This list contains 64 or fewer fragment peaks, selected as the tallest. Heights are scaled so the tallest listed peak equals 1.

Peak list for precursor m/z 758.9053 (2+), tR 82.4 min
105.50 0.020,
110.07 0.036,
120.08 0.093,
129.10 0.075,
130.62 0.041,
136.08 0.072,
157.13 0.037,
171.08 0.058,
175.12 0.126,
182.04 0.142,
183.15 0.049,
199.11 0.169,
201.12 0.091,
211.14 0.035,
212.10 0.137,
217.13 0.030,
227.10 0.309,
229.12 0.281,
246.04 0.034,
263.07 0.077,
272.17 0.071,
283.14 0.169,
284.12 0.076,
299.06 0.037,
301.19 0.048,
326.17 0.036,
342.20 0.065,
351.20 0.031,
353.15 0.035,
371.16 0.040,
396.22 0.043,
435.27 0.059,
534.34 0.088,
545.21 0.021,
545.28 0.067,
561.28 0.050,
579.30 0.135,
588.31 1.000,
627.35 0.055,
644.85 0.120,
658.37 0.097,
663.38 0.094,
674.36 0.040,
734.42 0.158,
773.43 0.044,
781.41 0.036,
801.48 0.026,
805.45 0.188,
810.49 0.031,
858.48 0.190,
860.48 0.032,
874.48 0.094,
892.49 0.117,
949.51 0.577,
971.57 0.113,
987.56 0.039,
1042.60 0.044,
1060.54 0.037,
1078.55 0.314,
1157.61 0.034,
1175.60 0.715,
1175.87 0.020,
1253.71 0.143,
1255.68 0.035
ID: LDLPEGSAAEVFLR (very strong)
Bond coverage: 11 of 13
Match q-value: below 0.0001
Explained peaks: immonium F 120.08; y1 175.12; LP-CO internal 183.15; PE-CO internal 199.11; a2 201.12; LP internal 211.14; PE internal 227.10; b2 229.12; PEG internal 284.12; DLP internal 326.17; b3 342.20; PEGS internal 371.16; y3 435.27; y4 534.34; y11-H2O²⁺ 579.30; y11²⁺ 588.31; y12²⁺ 644.85; y5 663.38; y6 734.42; y7 805.45; y8-H2O 874.48; y8 892.49; y9 949.51; y10-H2O 1060.54; y10 1078.55; y11 1175.60

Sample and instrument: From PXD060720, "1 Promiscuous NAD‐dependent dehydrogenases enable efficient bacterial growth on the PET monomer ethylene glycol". Taxonomy: Paracoccus denitrificans SD1. Conditions of this sample: material: cells. Protease used: trypsin. The instrument was Orbitrap Exploris 480, and the fragmentation method was HCD.